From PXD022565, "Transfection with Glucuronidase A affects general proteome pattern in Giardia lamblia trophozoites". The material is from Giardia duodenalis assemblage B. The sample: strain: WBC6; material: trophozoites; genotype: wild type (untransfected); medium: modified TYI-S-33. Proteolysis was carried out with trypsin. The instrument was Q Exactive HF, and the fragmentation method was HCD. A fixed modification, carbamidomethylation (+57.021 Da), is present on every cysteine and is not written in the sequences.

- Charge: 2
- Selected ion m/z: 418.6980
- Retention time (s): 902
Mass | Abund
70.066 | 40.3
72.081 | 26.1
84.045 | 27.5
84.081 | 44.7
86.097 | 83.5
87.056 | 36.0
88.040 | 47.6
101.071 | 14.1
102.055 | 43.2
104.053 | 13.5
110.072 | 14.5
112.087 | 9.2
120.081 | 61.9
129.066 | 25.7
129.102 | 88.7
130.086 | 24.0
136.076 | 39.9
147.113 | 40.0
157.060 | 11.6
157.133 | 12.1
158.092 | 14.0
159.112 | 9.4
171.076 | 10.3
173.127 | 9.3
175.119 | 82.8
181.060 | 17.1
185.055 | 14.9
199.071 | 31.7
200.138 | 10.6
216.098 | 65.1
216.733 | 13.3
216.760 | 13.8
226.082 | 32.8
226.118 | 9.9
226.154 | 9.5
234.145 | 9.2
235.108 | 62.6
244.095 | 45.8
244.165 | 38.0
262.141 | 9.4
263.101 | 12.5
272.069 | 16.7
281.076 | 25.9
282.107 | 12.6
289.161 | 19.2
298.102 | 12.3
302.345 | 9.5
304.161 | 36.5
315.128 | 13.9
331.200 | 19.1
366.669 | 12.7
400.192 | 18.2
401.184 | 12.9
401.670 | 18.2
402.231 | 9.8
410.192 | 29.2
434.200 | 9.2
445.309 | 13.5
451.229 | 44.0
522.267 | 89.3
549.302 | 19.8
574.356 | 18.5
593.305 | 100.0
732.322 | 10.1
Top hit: NEAAFER (very strong)
Intensity explained: 40% | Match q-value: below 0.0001 | Protein: Chromosome segregation protein SMC (QR46_1503, A0A132NWL1) | Location: 241-247
Fragment matches:
175.119 → y1
304.161 → y2
451.229 → y3
522.267 → y4
593.305 → y5
244.095 → b2
315.128 → b3
158.092 → y1-NH3
434.200 → y3-NH3
226.082 → b2-H2O
298.102 → b3-NH3
87.056 → a1
216.098 → a2
84.045 → imm E-H2O
102.055 → imm E
112.087 → imm R-NH3
120.081 → imm F